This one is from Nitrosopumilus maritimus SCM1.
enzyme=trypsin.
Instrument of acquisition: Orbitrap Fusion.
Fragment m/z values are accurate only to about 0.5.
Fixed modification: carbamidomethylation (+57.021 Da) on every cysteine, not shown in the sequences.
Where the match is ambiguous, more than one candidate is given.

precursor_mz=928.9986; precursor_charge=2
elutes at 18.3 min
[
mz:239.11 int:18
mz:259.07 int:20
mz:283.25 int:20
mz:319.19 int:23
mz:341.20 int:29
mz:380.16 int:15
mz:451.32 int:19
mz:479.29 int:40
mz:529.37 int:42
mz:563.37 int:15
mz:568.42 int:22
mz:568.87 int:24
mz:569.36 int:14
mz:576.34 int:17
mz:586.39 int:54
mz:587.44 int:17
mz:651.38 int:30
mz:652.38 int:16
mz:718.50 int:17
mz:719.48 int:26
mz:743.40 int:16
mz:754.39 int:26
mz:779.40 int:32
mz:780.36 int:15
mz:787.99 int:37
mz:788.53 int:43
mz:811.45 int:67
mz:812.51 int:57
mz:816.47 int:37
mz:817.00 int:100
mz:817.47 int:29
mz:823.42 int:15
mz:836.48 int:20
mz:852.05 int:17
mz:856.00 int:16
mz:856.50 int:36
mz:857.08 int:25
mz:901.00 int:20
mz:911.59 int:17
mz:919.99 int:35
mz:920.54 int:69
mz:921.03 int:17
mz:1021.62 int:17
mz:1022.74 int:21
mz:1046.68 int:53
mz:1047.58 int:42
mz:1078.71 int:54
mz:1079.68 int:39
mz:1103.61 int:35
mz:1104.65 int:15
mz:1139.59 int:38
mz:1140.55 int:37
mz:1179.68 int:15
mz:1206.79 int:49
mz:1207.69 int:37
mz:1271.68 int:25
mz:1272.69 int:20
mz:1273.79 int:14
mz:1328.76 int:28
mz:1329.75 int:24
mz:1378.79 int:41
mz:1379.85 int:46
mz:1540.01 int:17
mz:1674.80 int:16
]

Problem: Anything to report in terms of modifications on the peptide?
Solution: Negative.

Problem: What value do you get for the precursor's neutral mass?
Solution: With 1.00728 as the proton mass, (m/z − 1.00728) × 2 = 1855.983 Da.

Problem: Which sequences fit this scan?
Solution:
* GPAGPVGDKGPIGPAGPLGDK: 0.99

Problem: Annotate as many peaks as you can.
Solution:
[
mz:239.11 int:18 ?
mz:259.07 int:20 ?
mz:283.25 int:20 b4
mz:319.19 int:23 y3
mz:341.20 int:29 ?
mz:380.16 int:15 b5
mz:451.32 int:19 a6
mz:479.29 int:40 b6
mz:529.37 int:42 y5
mz:563.37 int:15 ?
mz:568.42 int:22 y6-H2O
mz:568.87 int:24 ?
mz:569.36 int:14 ?
mz:576.34 int:17 ?
mz:586.39 int:54 y6
mz:587.44 int:17 y6 isotope
mz:651.38 int:30 b8
mz:652.38 int:16 b8 isotope
mz:718.50 int:17 ?
mz:719.48 int:26 ?
mz:743.40 int:16 ?
mz:754.39 int:26 y8
mz:779.40 int:32 b9
mz:780.36 int:15 b9 isotope
mz:787.99 int:37 y17^2
mz:788.53 int:43 ?
mz:811.45 int:67 y9
mz:812.51 int:57 ?
mz:816.47 int:37 y18^2
mz:817.00 int:100 ?
mz:817.47 int:29 ?
mz:823.42 int:15 ?
mz:836.48 int:20 b10
mz:852.05 int:17 y19^2
mz:856.00 int:16 b20^2
mz:856.50 int:36 ?
mz:857.08 int:25 ?
mz:901.00 int:20 ?
mz:911.59 int:17 ?
mz:919.99 int:35 p-H2O^2
mz:920.54 int:69 ?
mz:921.03 int:17 ?
mz:1021.62 int:17 y11
mz:1022.74 int:21 ?
mz:1046.68 int:53 b12
mz:1047.58 int:42 b12 isotope
mz:1078.71 int:54 y12
mz:1079.68 int:39 y12 isotope
mz:1103.61 int:35 b13
mz:1104.65 int:15 b13 isotope
mz:1139.59 int:38 ?
mz:1140.55 int:37 ?
mz:1179.68 int:15 ?
mz:1206.79 int:49 y13
mz:1207.69 int:37 y13 isotope
mz:1271.68 int:25 b15
mz:1272.69 int:20 b15 isotope
mz:1273.79 int:14 ?
mz:1328.76 int:28 b16
mz:1329.75 int:24 b16 isotope
mz:1378.79 int:41 y15
mz:1379.85 int:46 ?
mz:1540.01 int:17 ?
mz:1674.80 int:16 ?
]

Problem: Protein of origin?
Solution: Collagen triple helix repeat (Nmar_0682, A9A489), residues 326 to 346.